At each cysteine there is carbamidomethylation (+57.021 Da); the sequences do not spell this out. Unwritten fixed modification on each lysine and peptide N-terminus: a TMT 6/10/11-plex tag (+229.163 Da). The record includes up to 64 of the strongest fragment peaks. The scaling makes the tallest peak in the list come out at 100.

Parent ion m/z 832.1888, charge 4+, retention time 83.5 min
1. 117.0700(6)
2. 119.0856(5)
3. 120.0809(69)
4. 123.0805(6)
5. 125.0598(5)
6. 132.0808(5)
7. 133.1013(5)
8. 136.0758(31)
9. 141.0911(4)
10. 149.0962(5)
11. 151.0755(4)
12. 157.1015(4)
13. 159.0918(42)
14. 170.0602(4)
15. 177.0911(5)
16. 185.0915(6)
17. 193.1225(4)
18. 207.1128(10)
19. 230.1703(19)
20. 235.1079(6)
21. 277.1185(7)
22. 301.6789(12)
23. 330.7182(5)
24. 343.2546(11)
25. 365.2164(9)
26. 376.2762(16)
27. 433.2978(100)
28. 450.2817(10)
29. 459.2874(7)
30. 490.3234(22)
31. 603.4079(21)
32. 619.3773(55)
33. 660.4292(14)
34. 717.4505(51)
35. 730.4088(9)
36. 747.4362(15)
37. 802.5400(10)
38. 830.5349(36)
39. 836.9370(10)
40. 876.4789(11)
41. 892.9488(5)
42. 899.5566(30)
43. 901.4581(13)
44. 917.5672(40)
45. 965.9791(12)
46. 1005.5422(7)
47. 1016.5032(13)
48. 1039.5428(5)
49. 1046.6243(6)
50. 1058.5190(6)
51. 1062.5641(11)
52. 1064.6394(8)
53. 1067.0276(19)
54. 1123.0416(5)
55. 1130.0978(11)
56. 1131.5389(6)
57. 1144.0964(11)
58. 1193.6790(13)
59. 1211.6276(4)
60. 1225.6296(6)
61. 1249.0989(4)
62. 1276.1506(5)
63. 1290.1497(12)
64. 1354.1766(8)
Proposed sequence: LFIGGLSFETTEESLRNYYEQWGK (confident, 99%)
Elemental formula: C148[13C]8H231N33[15N]2O45
Theoretical neutral mass: 3324.7072 Da
Error: +5.7 ppm
Share of listed intensity explained: 87%
Neutral mass: 3324.726 Da
Peak labels:
1. 117.0700(6) unassigned
2. 119.0856(5) unassigned
3. 120.0809(69) immonium F
4. 123.0805(6) unassigned
5. 125.0598(5) unassigned
6. 132.0808(5) unassigned
7. 133.1013(5) unassigned
8. 136.0758(31) immonium Y
9. 141.0911(4) unassigned
10. 149.0962(5) unassigned
11. 151.0755(4) unassigned
12. 157.1015(4) unassigned
13. 159.0918(42) immonium W
14. 170.0602(4) unassigned
15. 177.0911(5) unassigned
16. 185.0915(6) unassigned
17. 193.1225(4) unassigned
18. 207.1128(10) SF-28 internal
19. 230.1703(19) whole tag
20. 235.1079(6) SF internal
21. 277.1185(7) FE internal
22. 301.6789(12) y3-17^2
23. 330.7182(5) unassigned
24. 343.2546(11) b1
25. 365.2164(9) unassigned
26. 376.2762(16) y1
27. 433.2978(100) y2
28. 450.2817(10) unassigned
29. 459.2874(7) unassigned
30. 490.3234(22) b2
31. 603.4079(21) b3
32. 619.3773(55) y3
33. 660.4292(14) b4
34. 717.4505(51) b5
35. 730.4088(9) y4-17
36. 747.4362(15) y4
37. 802.5400(10) a6
38. 830.5349(36) b6
39. 836.9370(10) y11^2
40. 876.4789(11) y5
41. 892.9488(5) y12-17^2
42. 899.5566(30) b7-18
43. 901.4581(13) y12^2
44. 917.5672(40) b7
45. 965.9791(12) y13^2
46. 1005.5422(7) b16^2
47. 1016.5032(13) y14^2
48. 1039.5428(5) y6
49. 1046.6243(6) b8-18
50. 1058.5190(6) y15-17^2
51. 1062.5641(11) b17^2
52. 1064.6394(8) b8
53. 1067.0276(19) y15^2
54. 1123.0416(5) y16-17^2
55. 1130.0978(11) unassigned
56. 1131.5389(6) y16^2
57. 1144.0964(11) b18^2
58. 1193.6790(13) b9
59. 1211.6276(4) unassigned
60. 1225.6296(6) b19^2
61. 1249.0989(4) unassigned
62. 1276.1506(5) unassigned
63. 1290.1497(12) b20^2
64. 1354.1766(8) b21^2

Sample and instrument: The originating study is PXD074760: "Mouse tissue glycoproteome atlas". The biological source of the sample is Mus musculus. This study builds a tissue-resolved N-glycoproteome and proteome atlas of adult male and female C57BL/6N mice across 19 tissues to find sex-linked glycosylation differences. For each tissue, digests from five male and five female mice plus a pooled reference were TMT11plex-labelled, then analysed as HILIC-enriched glycopeptide and unenriched peptide fractions. RIPA lysis, acetone precipitation, reduction/alkylation, trypsin digestion, TMT11plex labelling per tissue (5 male, 5 female, pooled reference), ZIC-HILIC glycopeptide enrichment; nanoLC on Aurora column, Orbitrap Exploris 240, positive DDA, stepped HCD for glycopeptides. Sample conditions: strain: C57BL/6N; material: small intestine; extract: glycopeptide enriched (ZIC-HILIC); sex: 5 male and 5 female mice plus pooled reference in one TMT set. The proteins underwent trypsin digestion. Mass spectrometer Orbitrap Exploris 240, fragmentation HCD.